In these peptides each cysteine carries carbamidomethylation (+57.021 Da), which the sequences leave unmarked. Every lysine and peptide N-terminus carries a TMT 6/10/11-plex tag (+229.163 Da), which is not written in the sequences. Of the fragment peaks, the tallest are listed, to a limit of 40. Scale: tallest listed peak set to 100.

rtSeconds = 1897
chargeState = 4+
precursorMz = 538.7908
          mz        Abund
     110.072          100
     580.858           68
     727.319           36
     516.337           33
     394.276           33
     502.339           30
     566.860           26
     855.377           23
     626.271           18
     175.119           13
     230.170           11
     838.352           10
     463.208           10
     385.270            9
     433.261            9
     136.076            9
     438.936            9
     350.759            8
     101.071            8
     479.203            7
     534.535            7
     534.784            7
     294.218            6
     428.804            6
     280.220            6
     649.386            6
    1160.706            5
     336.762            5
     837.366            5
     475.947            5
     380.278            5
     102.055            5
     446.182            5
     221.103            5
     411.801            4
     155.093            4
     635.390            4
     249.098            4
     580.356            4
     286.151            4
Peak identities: 175.119 is y1, 463.208 is y3, 626.271 is y4, 727.319 is y5, 855.377 is y6, 294.218 is b1++, 350.759 is b2++, 394.276 is b3++, 516.337 is b5++, 1160.706 is b6, 580.858 is b6++, 649.386 is b7++, 433.261 is b7+++, 475.947 is b8+++, 286.151 is y2-NH3, 446.182 is y3-NH3, 837.366 is y6-H2O, 838.352 is y6-NH3, 385.270 is b3-H2O++, 534.535 is p-NH3++++, 101.071 is Q immonium, 102.055 is E immonium, 110.072 is H immonium, 136.076 is Y immonium, 230.170 is whole tag, 534.784 is p-NH3++++ iso1
Hits:
1) KISPFEHQTYCQR (prob. 0.99)
Molecular formula: C90[13C]8H152N24[15N]2O26S
Calculated mass: 2151.1301 Da
Precursor mass error: +1.9 ppm
Order not fixed by the main ion series: P4-F5, C11-Q12

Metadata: Biological source: Rattus norvegicus. Protease used: trypsin. Instrument: Q Exactive, HCD.